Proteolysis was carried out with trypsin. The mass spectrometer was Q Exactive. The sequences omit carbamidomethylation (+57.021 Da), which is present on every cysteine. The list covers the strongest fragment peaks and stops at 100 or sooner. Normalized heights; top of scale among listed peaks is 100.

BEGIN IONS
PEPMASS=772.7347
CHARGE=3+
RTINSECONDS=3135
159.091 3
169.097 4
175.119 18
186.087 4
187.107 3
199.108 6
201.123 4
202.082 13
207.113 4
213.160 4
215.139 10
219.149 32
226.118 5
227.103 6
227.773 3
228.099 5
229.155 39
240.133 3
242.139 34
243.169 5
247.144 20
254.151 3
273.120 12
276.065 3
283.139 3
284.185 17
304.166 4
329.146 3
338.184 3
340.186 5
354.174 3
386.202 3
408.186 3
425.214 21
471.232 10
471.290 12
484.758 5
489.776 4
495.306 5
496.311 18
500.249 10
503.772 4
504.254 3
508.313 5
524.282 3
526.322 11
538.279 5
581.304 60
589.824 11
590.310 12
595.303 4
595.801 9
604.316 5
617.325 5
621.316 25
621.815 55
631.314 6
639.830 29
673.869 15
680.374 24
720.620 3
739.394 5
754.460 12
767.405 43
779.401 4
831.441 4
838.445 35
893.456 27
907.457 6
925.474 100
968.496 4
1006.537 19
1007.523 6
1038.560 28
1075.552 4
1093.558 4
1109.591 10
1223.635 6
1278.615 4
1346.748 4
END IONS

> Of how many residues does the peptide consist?
The peptide has 22 residues.

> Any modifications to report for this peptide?
None.

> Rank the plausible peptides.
{"VFGAKEFNISNALSASVGVSYR": 0.99}

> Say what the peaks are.
169.097 int SV-H2O, 175.119 y1+, 186.087 int NA, 187.107 int SV, 201.123 int IS, 202.082 int SN, 219.149 a2+, 247.144 b2+, 273.120 int SNA, 304.166 b3+, 338.184 y2+, 386.202 int GAKE, 408.186 y3-NH3+, 425.214 y3+, 503.772 b9++, 524.282 y4+, 538.279 b10-H2O++, 581.304 y5+, 595.303 b11-H2O++, 595.801 b11-NH3++, 604.316 b11++, 631.314 b12-NH3++, 639.830 b12++, 680.374 y6+, 767.405 y7+, 779.401 b7+, 838.445 y8+, 893.456 b8+, 907.457 y17++, 925.474 y9+, 1006.537 b9+, 1038.560 y10+, 1075.552 b10-H2O+, 1093.558 b10+, 1109.591 y11+, 1223.635 y12+

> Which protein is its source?
TonB-dependent transporter Oar (oar, P38370), residues 898 to 919 (shared; other genes: 2).

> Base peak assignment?
The m/z 925.474 peak is y9+, meaning the last 9 residues (SASVGVSYR), charge 1+.

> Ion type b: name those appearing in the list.
b2, b3, b7, b8, b9, b10, b11 and b12.